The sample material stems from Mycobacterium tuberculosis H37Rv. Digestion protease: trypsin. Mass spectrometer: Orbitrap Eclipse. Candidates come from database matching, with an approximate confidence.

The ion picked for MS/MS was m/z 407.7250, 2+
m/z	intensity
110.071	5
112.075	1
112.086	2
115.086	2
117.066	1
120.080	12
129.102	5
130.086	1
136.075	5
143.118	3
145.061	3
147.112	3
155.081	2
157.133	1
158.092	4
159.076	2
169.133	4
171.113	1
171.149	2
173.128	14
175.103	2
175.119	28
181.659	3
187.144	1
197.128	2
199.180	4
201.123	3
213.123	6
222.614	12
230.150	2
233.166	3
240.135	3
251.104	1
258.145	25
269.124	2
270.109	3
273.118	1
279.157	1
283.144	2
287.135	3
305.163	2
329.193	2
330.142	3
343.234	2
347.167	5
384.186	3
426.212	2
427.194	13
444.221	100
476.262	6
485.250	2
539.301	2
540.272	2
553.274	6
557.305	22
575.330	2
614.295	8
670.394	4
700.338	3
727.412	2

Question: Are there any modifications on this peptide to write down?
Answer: None to report.

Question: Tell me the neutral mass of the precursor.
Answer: 813.435 Da, where the mass equals 2 times (m/z − 1.00728).

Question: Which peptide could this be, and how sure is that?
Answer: SGLLPGDR (confident)

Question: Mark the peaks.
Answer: immonium R-17 at 112.09 | a2 at 117.07 | internal GL-28 at 143.12 | b2 at 145.06 | internal PG at 155.08 | y1-17 at 158.09 | internal GL at 171.11 | y1 at 175.12 | y4^2 at 222.61 | a3 at 230.15 | b3-18 at 240.14 | b3 at 258.15 | internal PGD at 270.11 | y2-17 at 273.12 | y5^2 at 279.16 | y3-17 at 330.14 | y3 at 347.17 | y4-18 at 426.21 | y4-17 at 427.19 | y4 at 444.22 | y5-18 at 539.30 | y5-17 at 540.27 | y5 at 557.31 | y6 at 670.39 | y7 at 727.41

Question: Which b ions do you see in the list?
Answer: b2 and b3.

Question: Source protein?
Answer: Probable fatty-acid-CoA ligase FadD7 (Fatty-acid-CoA synthetase) (Fatty-acid-CoA synthase) (fadD7, O07169), residues 54 to 61.

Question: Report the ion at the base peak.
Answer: mz=444.221; ion=y4; description=the last 4 residues (PGDR), charge 1+